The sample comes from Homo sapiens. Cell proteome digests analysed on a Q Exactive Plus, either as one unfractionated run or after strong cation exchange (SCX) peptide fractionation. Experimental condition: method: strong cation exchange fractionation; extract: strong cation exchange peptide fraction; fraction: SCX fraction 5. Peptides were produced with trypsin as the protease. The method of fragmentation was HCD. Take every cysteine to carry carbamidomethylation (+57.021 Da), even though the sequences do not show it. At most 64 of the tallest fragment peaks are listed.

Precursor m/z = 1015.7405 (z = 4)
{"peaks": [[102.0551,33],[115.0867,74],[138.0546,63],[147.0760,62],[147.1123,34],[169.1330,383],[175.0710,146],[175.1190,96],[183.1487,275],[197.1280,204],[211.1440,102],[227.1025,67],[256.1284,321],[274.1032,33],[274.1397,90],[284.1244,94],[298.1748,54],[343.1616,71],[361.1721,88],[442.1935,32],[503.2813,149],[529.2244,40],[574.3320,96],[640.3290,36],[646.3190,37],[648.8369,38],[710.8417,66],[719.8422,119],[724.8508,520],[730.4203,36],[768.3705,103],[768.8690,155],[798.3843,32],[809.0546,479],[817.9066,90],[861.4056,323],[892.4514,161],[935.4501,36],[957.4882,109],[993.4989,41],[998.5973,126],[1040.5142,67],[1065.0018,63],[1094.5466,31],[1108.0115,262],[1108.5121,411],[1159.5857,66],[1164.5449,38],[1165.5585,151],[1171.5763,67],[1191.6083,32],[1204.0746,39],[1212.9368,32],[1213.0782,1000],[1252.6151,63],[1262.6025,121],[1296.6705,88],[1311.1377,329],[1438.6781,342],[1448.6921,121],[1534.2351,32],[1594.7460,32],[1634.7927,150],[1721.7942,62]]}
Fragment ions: y1 175.12 | y8 1040.51 | y10 1296.67 | y10 2+ 648.84 | y15 2+ 935.45 | y18 2+ 1108.01 | y19 2+ 1164.54 | y20 2+ 1213.08 | y20 3+ 809.05 | y21 2+ 1262.60 | y22 2+ 1311.14 | y31 3+ 1171.58 | b2 175.07 | b3 274.14 | b4 361.17 | b10 993.50 | b11 1094.55 | b13 1252.62 | b15 1438.68 | b15 2+ 719.84 | b16 2+ 768.37 | b17 1634.79 | b17 2+ 817.91 | y10-NH3 2+ 640.33 | y20-H2O 2+ 1204.07 | b3-H2O 256.13 | b4-H2O 343.16 | b6-H2O 529.22 | b14-H2O 2+ 646.32 | b15-H2O 2+ 710.84 | b20-H2O 2+ 957.49 | a2 147.08 | internal PV-CO 169.13 | internal PI-CO 183.15 | internal PV 197.13 | internal PI 211.14 | internal EP 227.10 | internal SDA 274.10 | internal DAP 284.12 | internal PIS 298.17 | imm(E) 102.06 | b16 2+ isotope 768.87 | y18 2+ isotope 1108.51
Assignment: SSVSDAPVHITASGEPVPISEESEELDQKTFSICKER with an M+1 precursor - probable
Formula: C172H276N46O65S
Protein's organism: Homo sapiens
Residues whose order the peaks leave open: D5-A6, P7-I10, A12-S13, G14-E15, S20-E22, S23-D27, Q28-K29, T30-E36